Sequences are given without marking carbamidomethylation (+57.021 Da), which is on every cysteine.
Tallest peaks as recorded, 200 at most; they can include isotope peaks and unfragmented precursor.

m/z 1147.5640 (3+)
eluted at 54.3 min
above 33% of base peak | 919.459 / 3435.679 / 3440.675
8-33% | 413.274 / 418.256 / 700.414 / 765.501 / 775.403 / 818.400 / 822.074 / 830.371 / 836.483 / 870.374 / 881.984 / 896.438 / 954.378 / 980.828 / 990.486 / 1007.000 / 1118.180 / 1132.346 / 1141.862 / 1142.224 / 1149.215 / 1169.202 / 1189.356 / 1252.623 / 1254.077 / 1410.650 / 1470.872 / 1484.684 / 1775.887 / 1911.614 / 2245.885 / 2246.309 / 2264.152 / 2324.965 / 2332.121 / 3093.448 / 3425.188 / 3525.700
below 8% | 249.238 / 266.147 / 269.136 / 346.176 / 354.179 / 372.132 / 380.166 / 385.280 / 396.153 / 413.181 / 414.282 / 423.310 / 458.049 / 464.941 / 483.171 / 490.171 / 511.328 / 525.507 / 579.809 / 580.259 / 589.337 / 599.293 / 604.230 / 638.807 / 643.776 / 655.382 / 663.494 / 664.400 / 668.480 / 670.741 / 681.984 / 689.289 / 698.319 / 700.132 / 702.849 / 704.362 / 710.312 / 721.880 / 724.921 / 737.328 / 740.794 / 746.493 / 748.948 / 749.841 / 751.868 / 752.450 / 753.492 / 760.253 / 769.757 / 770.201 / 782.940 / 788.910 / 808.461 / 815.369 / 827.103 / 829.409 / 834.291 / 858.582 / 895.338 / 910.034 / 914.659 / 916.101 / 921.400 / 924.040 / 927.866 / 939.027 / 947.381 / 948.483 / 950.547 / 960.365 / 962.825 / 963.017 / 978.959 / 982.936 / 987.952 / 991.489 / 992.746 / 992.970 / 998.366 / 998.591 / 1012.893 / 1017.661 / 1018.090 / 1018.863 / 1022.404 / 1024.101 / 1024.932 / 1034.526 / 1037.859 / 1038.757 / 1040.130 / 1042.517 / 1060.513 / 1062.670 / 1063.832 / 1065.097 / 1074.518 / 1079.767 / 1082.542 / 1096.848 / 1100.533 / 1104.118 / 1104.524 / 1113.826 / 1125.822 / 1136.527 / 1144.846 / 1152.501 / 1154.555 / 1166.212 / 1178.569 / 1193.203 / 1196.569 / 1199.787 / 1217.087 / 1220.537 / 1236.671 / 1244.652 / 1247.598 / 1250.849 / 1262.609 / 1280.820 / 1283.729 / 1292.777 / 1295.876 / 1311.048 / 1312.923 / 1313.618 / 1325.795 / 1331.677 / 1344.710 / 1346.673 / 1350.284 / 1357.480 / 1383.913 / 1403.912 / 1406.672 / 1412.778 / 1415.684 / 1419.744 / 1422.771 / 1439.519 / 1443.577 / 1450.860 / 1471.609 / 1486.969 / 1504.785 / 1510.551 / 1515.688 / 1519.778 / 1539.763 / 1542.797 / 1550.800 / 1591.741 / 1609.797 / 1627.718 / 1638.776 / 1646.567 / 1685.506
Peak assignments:
m/z 589.34: y6+
m/z 704.36: y7+
m/z 818.40: y8+
m/z 919.46: y9+
m/z 990.49: y10+
m/z 1178.57: y12+
m/z 1410.65: y14+
m/z 1024.93: y19++
m/z 413.27: b4+
m/z 752.45: b7+
m/z 1236.67: b11+
m/z 1074.52: y11-NH3+
m/z 1262.61: y13-NH3+
m/z 1504.79: b14-NH3+
m/z 2332.12: b21-H2O+
m/z 385.28: a4+
m/z 1141.86: prec-NH3+++
m/z 3440.68: prec+
m/z 991.49: y10+ isotope
Ranking:
1) SIVIPLEEQINGVENMTYMTSTATNDGNASIK, tentative
Observed mass: 3439.670 Da

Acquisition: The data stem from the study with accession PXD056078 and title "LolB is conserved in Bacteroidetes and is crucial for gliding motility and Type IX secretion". The origin of the sample is Flavobacterium johnsoniae. enzyme=trypsin. Tandem mass spectra were obtained on timsTOF Pro.